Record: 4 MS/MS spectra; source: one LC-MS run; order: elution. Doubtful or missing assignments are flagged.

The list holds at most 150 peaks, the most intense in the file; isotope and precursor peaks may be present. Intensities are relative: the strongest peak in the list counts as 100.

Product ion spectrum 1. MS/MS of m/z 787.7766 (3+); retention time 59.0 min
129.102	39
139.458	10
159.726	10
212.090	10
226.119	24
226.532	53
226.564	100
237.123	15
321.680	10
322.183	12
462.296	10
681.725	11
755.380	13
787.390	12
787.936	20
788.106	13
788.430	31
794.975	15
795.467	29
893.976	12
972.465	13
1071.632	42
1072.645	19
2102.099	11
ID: DKSNGATVPIGIHPSNVVITTIK
Assignment confidence: possible
Observed mass: 2360.308 Da
Assigned peaks: 1071.632 y10; 129.102 y1-H2O; 226.119 b2-H2O; 794.975 y15(2+); 755.380 b8-H2O; 893.976 b18(2+); 2102.099 b21; 462.296 y4

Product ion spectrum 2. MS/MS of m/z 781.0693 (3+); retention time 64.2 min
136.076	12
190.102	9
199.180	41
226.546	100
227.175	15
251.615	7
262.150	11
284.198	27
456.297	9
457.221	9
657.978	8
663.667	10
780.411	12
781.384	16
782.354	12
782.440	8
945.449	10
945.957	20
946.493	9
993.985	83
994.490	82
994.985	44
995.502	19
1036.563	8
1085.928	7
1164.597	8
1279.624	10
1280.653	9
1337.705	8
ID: LIGAPPGYVGHDQGGQLTEYIR
Assignment confidence: probable
Mods: none | Monoisotopic mass: 2340.1862 Da | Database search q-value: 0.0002 | Observed mass: 2340.186 Da
Assigned peaks: 993.985 y18(2+); 994.490 y18(2+)+i; 994.985 y18(2+)+2i; 199.180 a2; 284.198 b3; 945.957 b19(2+); 227.175 b2; 136.076 immonium Y; 1279.624 y11; 945.449 y17(2+); 457.221 int. YVGH; 1164.597 y10

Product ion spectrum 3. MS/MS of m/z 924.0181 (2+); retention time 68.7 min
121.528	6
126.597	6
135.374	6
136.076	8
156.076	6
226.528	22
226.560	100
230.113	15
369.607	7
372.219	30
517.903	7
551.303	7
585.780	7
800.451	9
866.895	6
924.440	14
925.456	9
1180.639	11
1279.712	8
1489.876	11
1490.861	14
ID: TQQPIVTGTSVLAIQYK
Assignment confidence: probable
Mods: none | Monoisotopic mass: 1846.0200 Da | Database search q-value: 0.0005 | Observed mass: 1846.022 Da
Assigned peaks: 230.113 b2; 1489.876 y14; 1180.639 y11; 800.451 y15-H2O(2+); 136.076 immonium Y; 1279.712 y12

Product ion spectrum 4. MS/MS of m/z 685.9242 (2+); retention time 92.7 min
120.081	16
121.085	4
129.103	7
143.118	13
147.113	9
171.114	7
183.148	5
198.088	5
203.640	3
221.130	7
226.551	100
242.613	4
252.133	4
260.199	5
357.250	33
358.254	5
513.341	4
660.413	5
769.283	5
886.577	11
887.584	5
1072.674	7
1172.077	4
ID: GLQSVILFGVPLK
Assignment confidence: confident
Mods: none | Monoisotopic mass: 1369.8333 Da | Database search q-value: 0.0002 | Observed mass: 1369.834 Da
Assigned peaks: 357.250 y3; 120.081 immonium F; 143.118 a2; 886.577 y8; 147.113 y1; 129.103 y1-H2O; 171.114 b2; 1072.674 y10; 887.584 y8+i; 660.413 y6; 358.254 y3+i; 260.199 y2; 513.341 y5; 121.085 immonium F+i

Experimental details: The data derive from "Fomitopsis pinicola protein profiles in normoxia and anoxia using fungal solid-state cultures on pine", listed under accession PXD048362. The biological material was derived from Fomitopsis pinicola. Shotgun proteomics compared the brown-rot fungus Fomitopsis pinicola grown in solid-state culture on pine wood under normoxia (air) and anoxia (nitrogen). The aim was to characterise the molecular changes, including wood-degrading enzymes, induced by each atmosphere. Digested with trypsin. Source instrument: Orbitrap Exploris 480.